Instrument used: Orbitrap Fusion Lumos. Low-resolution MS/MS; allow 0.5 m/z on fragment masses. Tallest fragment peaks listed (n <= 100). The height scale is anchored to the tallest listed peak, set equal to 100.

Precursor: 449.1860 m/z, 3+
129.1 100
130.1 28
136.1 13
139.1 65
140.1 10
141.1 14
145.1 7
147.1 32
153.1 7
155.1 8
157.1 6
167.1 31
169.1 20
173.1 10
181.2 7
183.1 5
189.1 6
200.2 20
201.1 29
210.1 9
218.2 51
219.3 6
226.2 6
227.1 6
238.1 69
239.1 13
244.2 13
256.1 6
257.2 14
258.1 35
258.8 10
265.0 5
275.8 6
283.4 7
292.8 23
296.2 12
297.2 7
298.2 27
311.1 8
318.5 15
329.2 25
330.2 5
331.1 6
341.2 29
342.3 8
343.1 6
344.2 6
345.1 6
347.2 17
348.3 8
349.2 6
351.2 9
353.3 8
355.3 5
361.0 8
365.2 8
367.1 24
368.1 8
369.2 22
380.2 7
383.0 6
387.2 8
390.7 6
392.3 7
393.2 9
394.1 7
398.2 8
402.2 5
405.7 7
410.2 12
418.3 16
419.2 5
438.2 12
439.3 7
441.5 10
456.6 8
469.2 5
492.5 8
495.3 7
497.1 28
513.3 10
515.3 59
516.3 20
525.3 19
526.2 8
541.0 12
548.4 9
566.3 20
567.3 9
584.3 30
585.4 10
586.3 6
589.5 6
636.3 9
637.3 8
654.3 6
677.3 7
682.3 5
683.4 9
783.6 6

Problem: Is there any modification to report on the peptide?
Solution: Yes, record phosphorylation on S1 and phosphorylation on S7.

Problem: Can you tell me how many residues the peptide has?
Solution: 12 residues.

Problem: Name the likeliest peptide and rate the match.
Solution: S[+79.9663]PAEAKS[+79.9663]PAEAK
Estimated confidence: 0.99

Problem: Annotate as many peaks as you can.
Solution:
* 129.1 = y1-H2O
* 147.1 = y1
* 167.1 = b2-H3PO4
* 200.2 = y2-H2O
* 201.1 = y2-NH3
* 218.2 = y2
* 238.1 = b3-H3PO4
* 258.1 = y5++
* 265.0 = b2
* 292.8 = y6-H3PO4++
* 329.2 = y3-H2O
* 347.2 = y3
* 367.1 = b4-H3PO4 or b7-H3PO4++
* 392.3 = y8-H3PO4++
* 405.7 = y7++
* 418.3 = y4
* 419.2 = y4 isotope
* 438.2 = b5-H3PO4
* 515.3 = y5
* 516.3 = y5 isotope
* 566.3 = b6-H3PO4
* 567.3 = b6-H3PO4 isotope
* 584.3 = y6-H3PO4
* 585.4 = y6-H3PO4 isotope
* 682.3 = y6